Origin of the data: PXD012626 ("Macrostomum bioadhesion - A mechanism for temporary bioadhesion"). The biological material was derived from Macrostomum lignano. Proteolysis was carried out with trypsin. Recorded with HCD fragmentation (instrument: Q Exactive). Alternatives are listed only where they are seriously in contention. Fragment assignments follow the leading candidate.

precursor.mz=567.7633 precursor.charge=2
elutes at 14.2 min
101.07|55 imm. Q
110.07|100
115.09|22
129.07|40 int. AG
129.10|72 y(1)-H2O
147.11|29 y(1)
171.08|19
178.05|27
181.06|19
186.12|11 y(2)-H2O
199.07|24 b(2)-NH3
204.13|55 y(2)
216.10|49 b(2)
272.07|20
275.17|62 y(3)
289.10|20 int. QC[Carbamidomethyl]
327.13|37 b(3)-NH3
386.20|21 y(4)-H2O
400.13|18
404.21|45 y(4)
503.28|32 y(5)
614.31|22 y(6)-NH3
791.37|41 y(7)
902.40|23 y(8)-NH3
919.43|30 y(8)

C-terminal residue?
K (lysine).

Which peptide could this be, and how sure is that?
TNQC[Carbamidomethyl]QVEAGK [99%]